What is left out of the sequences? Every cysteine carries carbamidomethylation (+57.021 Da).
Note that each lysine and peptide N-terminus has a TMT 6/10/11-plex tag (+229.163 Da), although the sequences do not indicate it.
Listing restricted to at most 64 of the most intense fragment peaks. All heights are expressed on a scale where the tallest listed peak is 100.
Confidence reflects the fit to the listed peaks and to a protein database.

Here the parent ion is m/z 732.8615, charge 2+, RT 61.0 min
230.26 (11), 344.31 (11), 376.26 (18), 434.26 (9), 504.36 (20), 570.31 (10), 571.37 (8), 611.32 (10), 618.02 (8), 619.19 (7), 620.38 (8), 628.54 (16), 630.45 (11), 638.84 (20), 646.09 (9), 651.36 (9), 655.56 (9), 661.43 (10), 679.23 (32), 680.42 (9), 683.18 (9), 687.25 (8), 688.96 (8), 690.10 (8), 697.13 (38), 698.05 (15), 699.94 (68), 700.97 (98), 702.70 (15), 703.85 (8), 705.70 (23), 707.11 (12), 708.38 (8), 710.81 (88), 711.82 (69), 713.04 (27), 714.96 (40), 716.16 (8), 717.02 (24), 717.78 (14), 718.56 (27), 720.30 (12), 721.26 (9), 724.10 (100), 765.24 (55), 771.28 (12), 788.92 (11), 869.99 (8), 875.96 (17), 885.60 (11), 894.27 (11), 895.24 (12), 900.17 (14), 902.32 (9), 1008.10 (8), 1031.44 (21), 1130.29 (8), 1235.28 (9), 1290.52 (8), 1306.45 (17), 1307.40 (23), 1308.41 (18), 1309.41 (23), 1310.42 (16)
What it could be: {"NLQDAMQ(+0.98)VCR": 0.99}
Chemical formula: C56[13C]4H102N17[15N]O20S2
Intensity explained: 19%
Bond coverage: 8 of 9
From protein: T-complex protein 1 subunit gamma (CCT3, P49368)
Residues: 390-399
Precursor neutral mass: 1463.708 Da
Order taken from the database: Q3-D4
Fragment assignments: 434.26 (y3), 765.24 (y6), 1008.10 (y8), 344.31 (b1), 771.28 (b5), 902.32 (b6), 1031.44 (b7), 1130.29 (b8), 1290.52 (b9), 683.18 (b4-NH3), 724.10 (precursor-H2O++)

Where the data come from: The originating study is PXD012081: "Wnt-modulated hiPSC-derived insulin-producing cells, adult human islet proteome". The sample derives from Homo sapiens. The sample: run type: fraction series; material: hiPSC-derived pancreatic endocrine cells and adult pancreatic islets (mixed in TMT pool); extract: basic pH reversed-phase peptide fraction. Digest: trypsin. The mass spectrometer used was Orbitrap Fusion, with CID as the fragmentation method. Fragment masses are of low resolution, good to about 0.5 m/z.